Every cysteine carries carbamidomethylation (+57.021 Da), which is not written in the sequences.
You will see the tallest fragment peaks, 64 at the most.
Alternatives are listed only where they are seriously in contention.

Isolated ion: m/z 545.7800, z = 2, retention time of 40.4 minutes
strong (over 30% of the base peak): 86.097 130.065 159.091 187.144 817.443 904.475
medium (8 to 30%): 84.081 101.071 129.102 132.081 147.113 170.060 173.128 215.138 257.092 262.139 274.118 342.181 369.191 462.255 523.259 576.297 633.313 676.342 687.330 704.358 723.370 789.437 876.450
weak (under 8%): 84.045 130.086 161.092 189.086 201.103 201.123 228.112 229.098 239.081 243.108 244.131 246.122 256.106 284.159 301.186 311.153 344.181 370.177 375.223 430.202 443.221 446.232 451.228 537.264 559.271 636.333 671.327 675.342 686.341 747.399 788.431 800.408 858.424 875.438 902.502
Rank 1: WSLQNSLDK (confidence 0.99)
Molecular formula: C48H75N13O16
Theoretical neutral mass: 1089.5455 Da
Explained intensity: 58%
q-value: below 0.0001
Matched peaks: 159.091 (imm(W)), 86.097 (imm(L/I)), 904.475 (y8), 817.443 (y7), 576.297 (y5), 704.358 (y6), 687.330 (y6-NH3), 262.139 (y2), 147.113 (y1), 274.118 (b2), 129.102 (y1-H2O), 101.071 (imm(Q)), 462.255 (y4), 84.081 (imm(K-NH3)), 173.128 (int. SL-CO), 369.191 (b3-H2O), 246.122 (a2), 256.106 (b2-H2O), 130.086 (y1-NH3), 686.341 (y6-H2O), 375.223 (y3), 537.264 (prec-NH3^2+), 201.123 (int. SL), 84.045 (imm(Q-NH3)), 243.108 (int. QN), 800.408 (y7-NH3), 244.131 (y2-H2O), 559.271 (y5-NH3), 443.221 (int. SLQN)

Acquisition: Species sampled: Sordaria macrospora. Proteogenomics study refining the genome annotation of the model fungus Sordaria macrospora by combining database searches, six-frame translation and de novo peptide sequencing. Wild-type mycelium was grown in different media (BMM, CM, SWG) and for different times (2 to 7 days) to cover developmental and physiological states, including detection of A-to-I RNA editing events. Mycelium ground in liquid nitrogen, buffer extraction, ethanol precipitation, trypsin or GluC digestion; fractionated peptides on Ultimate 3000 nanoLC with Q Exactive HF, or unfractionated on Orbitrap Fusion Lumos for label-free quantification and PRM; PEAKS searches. Sample details: strain: R19027 (wild type); genotype: wild type; genome: PRJNA391581; material: mycelium; time: 7 days; medium: BMM liquid medium; method: trypsin digestion, pH 8. Digest: trypsin.